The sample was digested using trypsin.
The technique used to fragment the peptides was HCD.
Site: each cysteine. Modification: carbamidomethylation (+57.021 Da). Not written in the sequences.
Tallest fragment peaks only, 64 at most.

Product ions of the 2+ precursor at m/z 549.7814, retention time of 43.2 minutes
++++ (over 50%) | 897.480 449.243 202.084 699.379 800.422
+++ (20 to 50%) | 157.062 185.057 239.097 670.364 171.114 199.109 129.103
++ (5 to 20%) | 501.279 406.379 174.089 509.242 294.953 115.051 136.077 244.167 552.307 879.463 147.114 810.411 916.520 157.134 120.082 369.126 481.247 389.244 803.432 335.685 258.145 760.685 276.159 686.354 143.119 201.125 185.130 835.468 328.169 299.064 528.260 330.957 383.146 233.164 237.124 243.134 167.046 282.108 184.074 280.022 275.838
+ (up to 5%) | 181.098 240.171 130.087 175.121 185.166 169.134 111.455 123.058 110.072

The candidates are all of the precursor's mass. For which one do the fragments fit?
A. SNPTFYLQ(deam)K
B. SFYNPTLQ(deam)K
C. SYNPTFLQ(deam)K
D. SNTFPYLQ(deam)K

Final answer: A, SNPTFYLQ(deam)K. Matched ions (b and y): 9 for A, 3 for B, 3 for C and 7 for D.

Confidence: 0.99
Interpreted peaks: y7 = 897.480; y7^2 = 449.243; b2 = 202.084; y5 = 699.379; y6 = 800.422; b2-NH3 = 185.057; internal PT-CO = 171.114; internal PT = 199.109; y1-H2O = 129.103; a2 = 174.089; internal PTFY = 509.242; immonium Y = 136.077; y4 = 552.307; y7-H2O = 879.463; y1 = 147.114; immonium F = 120.082; y3 = 389.244; y2-H2O = 258.145; y2 = 276.159; internal LQ(deam) = 243.134; b3-NH3 = 282.108; b2-H2O = 184.074; internal PT-H2O = 181.098; y1-NH3 = 130.087